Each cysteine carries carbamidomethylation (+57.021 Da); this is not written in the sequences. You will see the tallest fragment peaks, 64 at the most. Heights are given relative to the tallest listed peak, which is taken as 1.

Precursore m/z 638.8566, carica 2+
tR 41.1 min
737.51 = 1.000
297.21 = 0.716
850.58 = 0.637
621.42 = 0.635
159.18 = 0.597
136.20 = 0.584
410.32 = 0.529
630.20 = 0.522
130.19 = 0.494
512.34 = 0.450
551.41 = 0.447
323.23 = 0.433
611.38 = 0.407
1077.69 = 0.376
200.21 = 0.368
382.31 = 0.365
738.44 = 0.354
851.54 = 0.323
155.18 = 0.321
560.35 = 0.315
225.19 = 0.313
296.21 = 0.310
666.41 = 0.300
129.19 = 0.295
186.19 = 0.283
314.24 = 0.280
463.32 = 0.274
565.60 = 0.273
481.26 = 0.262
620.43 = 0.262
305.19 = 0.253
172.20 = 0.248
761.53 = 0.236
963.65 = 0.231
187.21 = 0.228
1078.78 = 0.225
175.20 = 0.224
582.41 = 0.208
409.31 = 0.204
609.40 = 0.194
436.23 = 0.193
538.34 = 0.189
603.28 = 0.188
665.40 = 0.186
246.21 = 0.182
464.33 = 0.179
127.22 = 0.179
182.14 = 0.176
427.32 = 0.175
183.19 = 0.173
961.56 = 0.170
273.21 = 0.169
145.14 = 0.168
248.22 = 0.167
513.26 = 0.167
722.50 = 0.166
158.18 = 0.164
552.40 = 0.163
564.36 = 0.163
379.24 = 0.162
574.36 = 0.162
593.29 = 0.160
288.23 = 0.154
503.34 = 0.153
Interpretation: QANLIADTFRK [firm, 99%]
Molecular formula: C56H93N17O17
Precursor mass error: +4.0 ppm
Intensity explained: 46%
Backbone bonds with an ion: 6 of 10
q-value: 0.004
Taxon: Trypanosoma brucei
Precursor neutral mass: 1275.699 Da
Specificity: one end was not made by the enzyme
Order taken from the database: Q1-A2, T8-K11
Peak assignments: 551.41 y4; 666.41 y5; 737.51 y6; 850.58 y7; 963.65 y8; 1077.69 y9; 200.21 b2; 314.24 b3; 427.32 b4; 611.38 b6; 129.19 y1-H2O; 130.19 y1-NH3; 182.14 b2-H2O; 296.21 b3-H2O; 297.21 b3-NH3; 409.31 b4-H2O; 410.32 b4-NH3; 172.20 a2; 630.20 p-H2O++; 552.40 y4 13C; 738.44 y6 13C; 851.54 y7 13C; 1078.78 y9 13C

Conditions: Material from Trypanosoma brucei was analysed. The sample: strain: procyclic form 29-13; material: mitochondrial extract; extract: streptavidin pulldown of biotinylated proteins; genotype: RESC8-TurboID, RESC14 RNAi. Enzyme: trypsin. Mass spectrometer: Orbitrap Fusion Lumos. Fragmentation method: HCD. The fragment scans are low resolution (about ±0.5 m/z).